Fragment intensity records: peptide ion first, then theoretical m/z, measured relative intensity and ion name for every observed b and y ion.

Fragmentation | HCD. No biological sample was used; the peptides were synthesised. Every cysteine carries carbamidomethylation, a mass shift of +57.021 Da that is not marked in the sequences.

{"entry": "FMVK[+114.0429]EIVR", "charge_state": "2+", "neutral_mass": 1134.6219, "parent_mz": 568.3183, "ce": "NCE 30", "peak_mz": [175.119,274.187,279.116,378.185,379.730,387.271,429.264,494.784,516.314,620.322,749.365,758.452,857.520,862.449,961.518,988.561], "abundance": [160,90,440,30,50,110,440,190,320,20,30,639,999,20,30,170], "assignment": ["y1","y2","b2","b3","y5++","y3","y6++","y7++","y4","b4","b5","y5","y6","b6","b7","y7"]}

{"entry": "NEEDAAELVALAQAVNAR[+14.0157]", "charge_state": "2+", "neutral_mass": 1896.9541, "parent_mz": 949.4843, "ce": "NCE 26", "peak_mz": [189.135,244.093,260.172,373.135,374.215,473.283,488.162,544.320,559.199,630.237,672.379,743.416,759.279,856.500,872.363,927.537,971.432,1026.605,1042.469,1139.690,1155.553,1226.590,1268.732,1339.769,1410.806,1425.686,1525.833], "abundance": [50,100,50,80,170,130,90,180,130,140,370,739,200,460,240,999,230,579,180,320,80,50,240,150,50,20,40], "assignment": ["y1","b2","y2","b3","y3","y4","b4","y5","b5","b6","y6","y7","b7","y8","b8","y9","b9","y10","b10","y11","b11","b12","y12","y13","y14","b14","y15"]}

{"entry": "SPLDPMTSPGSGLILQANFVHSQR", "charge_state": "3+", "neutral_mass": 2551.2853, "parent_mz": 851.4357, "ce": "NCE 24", "peak_mz": [175.119,185.092,298.176,387.206,390.210,413.203,510.256,527.268,543.776,600.318,626.337,641.296,713.402,742.344,773.405,785.428,829.376,862.466,887.448,905.982,956.505,958.485,1022.026,1070.552,1086.544,1127.504,1128.066,1184.608,1199.628,1240.588,1312.712,1353.672,1425.796], "abundance": [21,83,104,21,62,812,21,104,21,42,83,42,62,42,21,21,83,291,62,187,125,104,187,999,83,42,208,62,104,62,21,21,83], "assignment": ["y1","b2","b3","y6++","y3","b4","b5","y4","y9++","y10++","y5","b6","y12++","b7","y6","y14++","b8","y16++","y7","y17++","y18++","y8","y19++","y20++","y9","b12","y21++","y22++","y10","b13","y11","b14","y12"]}

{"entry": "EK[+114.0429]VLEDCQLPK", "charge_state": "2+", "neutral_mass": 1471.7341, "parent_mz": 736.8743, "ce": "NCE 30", "peak_mz": [147.113,244.166,357.250,372.188,471.256,485.308,645.339,760.366,889.408,1002.492,1101.561,1229.583], "abundance": [100,809,100,430,220,40,220,400,619,999,799,60], "assignment": ["y1","y2","y3","b2","b3","y4","y5","y6","y7","y8","y9","b9"]}

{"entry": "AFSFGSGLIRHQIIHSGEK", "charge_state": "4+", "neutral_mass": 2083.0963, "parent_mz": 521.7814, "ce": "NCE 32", "peak_mz": [147.113,219.113,279.138,306.145,333.177,420.209,524.780,525.630,544.637,557.268,587.312,593.660,602.831,622.671,659.373,670.352,715.915,744.426,783.436,787.942,816.452,889.987,911.495,933.503,1048.553], "abundance": [60,170,10,30,20,100,10,60,150,100,10,150,60,80,110,90,50,210,50,200,999,50,20,20,20], "assignment": ["y1","b2","y5++","b3","y3","y4","y9++","y14+++","y15+++","y5","b11++","y16+++","y10++","y17+++","y11++","y6","y12++","y13++","y7","y14++","y15++","y16++","y8","y17++","y9"]}

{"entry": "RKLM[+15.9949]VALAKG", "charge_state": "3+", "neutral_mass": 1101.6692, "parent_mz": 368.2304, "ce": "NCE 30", "peak_mz": [204.134,273.165,275.171,285.203,322.699,358.218,388.255,398.287,414.760,450.278,459.293,545.323,558.361,644.391,715.428,828.512], "abundance": [772,76,394,166,227,999,333,166,272,76,469,272,91,45,379,121], "assignment": ["y2","b4++","y3","b2","b5++","b6++","y4","b3","b7++","b8++","y5","b4","y6","b5","b6","b7"]}

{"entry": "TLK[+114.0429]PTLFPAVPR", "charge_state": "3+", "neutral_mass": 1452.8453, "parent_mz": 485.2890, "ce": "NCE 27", "peak_mz": [215.139,270.169,272.172,343.703,371.240,384.734,442.277,457.277,458.269,499.295,539.330,554.330,620.364,655.377,686.398,768.461,915.530], "abundance": [40,609,40,80,70,10,150,60,20,10,999,110,40,30,60,280,90], "assignment": ["b2","y5++","y2","y6++","y3","b6++","y4","b3","b7++","y9++","y5","b4","y10++","b5","y6","b6","b7"]}